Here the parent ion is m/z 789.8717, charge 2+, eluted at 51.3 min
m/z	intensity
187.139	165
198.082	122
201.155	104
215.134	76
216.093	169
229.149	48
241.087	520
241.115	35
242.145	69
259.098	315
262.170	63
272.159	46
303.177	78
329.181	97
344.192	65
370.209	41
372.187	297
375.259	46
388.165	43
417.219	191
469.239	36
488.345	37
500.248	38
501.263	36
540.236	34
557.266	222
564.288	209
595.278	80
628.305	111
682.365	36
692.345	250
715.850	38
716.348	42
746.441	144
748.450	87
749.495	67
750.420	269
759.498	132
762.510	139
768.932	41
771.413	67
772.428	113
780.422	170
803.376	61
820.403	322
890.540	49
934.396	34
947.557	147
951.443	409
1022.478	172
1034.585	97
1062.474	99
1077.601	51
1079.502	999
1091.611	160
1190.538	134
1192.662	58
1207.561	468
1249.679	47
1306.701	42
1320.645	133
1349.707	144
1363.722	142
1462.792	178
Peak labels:
y2+: 303.18
a3+: 344.19
int(QLQ): 370.21
b3+: 372.19
int(MQQ): 388.17
y3+: 417.22
b4+: 500.25
b5-NH3+: 540.24
b5+: 557.27
y4+: 564.29
b6+: 628.31
y5+: 692.35
y12-NH3++: 716.35
y6-NH3+: 803.38
y6+: 820.40
y7+: 951.44
y8+: 1022.48
y9-NH3+: 1062.47
y9+: 1079.50
y10-NH3+: 1190.54
y10+: 1207.56
y11+: 1320.65
Top candidate: [Carbamyl]-SQLQGAMQQFNQR, near certain, 99%
Mods: carbamylation on the N-terminus
Formula: C64H103N23O22S
Theoretical neutral mass: 1577.7369 Da
Intensity explained: 49%
Cleavages seen: 10 of 12
Protein match: E3 ubiquitin-protein ligase Itchy homolog (ITCH, Q96J02)
Protein positions: 405-417
Protein's organism: Homo sapiens
Precursor neutral mass: 1577.729 Da
Stretches of unproven order: S1-Q2, Q12-R13

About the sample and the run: The material is from Homo sapiens. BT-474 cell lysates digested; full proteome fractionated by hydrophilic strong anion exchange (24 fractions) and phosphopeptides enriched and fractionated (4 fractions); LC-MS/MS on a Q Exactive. Protease used: trypsin. Fragmentation was carried out by HCD.